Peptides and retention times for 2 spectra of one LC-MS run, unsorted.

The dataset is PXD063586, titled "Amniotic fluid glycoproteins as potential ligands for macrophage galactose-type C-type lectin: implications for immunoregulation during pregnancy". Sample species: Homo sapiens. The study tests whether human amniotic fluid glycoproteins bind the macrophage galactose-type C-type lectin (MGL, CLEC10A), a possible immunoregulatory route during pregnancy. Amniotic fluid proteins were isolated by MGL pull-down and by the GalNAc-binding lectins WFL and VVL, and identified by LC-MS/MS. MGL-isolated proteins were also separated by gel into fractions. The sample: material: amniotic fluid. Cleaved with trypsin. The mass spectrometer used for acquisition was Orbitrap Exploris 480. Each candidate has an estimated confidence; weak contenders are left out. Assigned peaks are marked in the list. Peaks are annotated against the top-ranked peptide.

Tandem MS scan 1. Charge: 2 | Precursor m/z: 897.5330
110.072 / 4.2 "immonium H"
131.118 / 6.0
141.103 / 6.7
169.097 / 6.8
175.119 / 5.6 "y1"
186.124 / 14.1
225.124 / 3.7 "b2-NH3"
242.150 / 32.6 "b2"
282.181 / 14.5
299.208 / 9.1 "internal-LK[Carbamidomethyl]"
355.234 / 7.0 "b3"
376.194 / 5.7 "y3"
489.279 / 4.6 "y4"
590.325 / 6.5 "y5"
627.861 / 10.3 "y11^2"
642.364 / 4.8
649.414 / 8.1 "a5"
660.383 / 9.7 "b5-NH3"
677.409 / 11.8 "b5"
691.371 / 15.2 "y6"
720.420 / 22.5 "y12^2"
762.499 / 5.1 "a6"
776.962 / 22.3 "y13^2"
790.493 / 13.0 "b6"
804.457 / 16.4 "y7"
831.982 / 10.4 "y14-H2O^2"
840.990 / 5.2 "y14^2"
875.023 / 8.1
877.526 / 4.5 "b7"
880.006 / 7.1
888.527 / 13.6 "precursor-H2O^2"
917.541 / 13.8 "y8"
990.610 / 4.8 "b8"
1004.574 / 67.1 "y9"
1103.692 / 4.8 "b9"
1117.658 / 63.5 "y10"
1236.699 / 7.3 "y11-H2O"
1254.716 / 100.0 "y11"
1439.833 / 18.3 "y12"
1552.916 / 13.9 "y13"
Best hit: LQLK[Carbamidomethyl]HLSLLTTLSNR
Probability correct: 90%
tR = 26.1 min

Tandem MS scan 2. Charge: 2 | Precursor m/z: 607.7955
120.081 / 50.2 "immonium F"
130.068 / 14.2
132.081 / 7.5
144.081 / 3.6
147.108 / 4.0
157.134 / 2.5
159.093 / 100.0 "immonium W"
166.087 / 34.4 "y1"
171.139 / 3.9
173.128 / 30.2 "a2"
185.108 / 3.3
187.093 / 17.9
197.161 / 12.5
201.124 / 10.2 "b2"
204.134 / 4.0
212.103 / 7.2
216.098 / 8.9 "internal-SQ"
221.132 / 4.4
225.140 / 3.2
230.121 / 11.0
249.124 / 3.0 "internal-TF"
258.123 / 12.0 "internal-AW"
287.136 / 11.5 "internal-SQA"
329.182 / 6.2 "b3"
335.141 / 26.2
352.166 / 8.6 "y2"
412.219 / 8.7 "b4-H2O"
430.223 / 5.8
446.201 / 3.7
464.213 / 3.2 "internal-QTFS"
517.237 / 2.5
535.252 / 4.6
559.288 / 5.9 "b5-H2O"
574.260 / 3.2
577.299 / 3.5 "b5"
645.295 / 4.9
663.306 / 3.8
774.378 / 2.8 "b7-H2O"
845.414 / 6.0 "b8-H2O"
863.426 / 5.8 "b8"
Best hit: SLQTFSQAWF
Probability correct: 99%
tR = 39.7 min